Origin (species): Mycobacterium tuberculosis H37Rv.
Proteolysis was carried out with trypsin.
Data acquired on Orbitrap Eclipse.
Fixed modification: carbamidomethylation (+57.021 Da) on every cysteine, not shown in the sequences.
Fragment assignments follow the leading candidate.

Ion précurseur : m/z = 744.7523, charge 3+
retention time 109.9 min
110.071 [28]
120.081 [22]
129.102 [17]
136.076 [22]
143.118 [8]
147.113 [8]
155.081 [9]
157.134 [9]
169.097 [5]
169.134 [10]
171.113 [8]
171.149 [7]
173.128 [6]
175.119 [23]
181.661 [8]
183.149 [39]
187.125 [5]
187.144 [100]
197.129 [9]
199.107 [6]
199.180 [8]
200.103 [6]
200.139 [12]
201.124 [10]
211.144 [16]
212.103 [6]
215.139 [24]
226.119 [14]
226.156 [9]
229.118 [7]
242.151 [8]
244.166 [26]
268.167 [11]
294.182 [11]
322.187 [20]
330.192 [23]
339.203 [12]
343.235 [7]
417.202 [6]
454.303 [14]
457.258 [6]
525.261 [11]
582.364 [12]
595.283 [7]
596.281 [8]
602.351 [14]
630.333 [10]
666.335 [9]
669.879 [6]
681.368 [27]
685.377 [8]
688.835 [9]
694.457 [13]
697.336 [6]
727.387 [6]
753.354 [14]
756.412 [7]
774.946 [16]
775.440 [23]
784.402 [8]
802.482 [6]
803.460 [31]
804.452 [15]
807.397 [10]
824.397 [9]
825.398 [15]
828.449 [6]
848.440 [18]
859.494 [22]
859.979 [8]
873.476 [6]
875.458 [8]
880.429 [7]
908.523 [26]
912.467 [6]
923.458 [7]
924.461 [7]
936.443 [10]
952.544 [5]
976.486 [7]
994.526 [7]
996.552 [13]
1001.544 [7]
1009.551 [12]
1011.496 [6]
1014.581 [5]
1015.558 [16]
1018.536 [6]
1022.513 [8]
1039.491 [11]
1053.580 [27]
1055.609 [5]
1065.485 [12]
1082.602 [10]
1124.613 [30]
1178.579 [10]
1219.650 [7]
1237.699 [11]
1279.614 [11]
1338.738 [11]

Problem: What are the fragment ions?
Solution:
110.071: immonium H
175.119: y1
187.144: a2
197.129: b2-H2O
215.139: b2
242.151: internal LAG
268.167: internal PIG
417.202: b4
666.335: b7-H2O
669.879: y13++
774.946: y15++
775.440: y15++ isotope
802.482: y7
803.460: y16++
859.494: y8
908.523: y18++
996.552: y9
1009.551: y20++
1053.580: y10
1124.613: y11
1237.699: y12
1338.738: y13

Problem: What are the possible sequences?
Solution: TIDSPIGPLTLAGHGSVLTNLR - 99%

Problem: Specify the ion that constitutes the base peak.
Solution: m/z 187.144 corresponds to a2, i.e. the first 2 residues (TI), charge 1+, minus CO.

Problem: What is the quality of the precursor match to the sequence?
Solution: Taking 744.7497 as the calculated m/z, the error equals +3.4 ppm.

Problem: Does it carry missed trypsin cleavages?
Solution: No, none.

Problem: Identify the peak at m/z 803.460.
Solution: Assignment for m/z 803.460: y16++, i.e. the last 16 residues (GPLTLAGHGSVLTNLR), charge 2+.